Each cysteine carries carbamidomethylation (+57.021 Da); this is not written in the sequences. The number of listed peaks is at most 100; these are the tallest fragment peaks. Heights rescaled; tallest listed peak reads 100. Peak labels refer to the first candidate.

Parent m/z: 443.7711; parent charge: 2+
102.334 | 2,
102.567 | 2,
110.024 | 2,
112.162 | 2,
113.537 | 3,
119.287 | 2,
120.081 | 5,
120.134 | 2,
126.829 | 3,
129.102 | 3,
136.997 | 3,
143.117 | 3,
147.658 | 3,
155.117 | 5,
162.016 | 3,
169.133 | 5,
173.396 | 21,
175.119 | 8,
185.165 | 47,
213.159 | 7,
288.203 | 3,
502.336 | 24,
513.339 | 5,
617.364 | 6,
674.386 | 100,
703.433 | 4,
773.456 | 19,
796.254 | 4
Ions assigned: 175.119 -> y1; 185.165 -> a2; 213.159 -> b2; 288.203 -> y2; 502.336 -> y4; 617.364 -> y5; 674.386 -> y6; 773.456 -> y7
Candidates:
- LVGN(deam)LTIR - 99%
Modifications: deamidation on N4 | Precursor mass error: -0.8 ppm | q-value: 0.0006 | Protein match: Protein YceI (yceI, A0A0D8FS63) | Location: 109-116 | Observed mass: 885.528 Da | Order taken from the database: L5-T6

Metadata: The sample is from Ferrimicrobium acidiphilum DSM 19497. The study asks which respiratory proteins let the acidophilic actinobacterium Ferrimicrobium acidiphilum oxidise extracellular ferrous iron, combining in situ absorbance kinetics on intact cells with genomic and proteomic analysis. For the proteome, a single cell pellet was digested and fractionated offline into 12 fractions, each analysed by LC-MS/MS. Digestion was done with trypsin. Spectra were recorded on Orbitrap Fusion using HCD fragmentation.